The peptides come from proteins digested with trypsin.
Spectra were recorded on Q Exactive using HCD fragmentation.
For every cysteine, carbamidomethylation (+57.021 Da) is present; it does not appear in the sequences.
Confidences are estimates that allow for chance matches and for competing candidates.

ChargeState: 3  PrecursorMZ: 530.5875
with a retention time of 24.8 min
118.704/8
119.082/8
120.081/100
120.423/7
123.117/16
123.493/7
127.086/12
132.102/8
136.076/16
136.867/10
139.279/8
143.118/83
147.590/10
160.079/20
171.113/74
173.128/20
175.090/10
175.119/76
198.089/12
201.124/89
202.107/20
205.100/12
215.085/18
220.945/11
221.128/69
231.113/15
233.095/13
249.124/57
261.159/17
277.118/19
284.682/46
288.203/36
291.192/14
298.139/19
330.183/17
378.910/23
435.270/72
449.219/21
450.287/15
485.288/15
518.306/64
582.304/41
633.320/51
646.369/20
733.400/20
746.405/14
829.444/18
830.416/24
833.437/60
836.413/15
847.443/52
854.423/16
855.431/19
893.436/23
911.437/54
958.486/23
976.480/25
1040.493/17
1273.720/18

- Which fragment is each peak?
  imm(F) = 120.081, a2 = 143.118, b2 = 171.113, y1 = 175.119, y2 = 288.203, y3 = 435.270, y4-64 = 518.306, y4 = 582.304, y5-64 = 646.369, y6-64 = 733.400, y7-18 = 836.413, y8-64 = 847.443, y7 = 854.423, y8-18 = 893.436, y8 = 911.437, y9-64 = 976.480, y9 = 1040.493

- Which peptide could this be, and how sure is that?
  - VAMTFEGGSQM[Oxidation]FLR [0.99]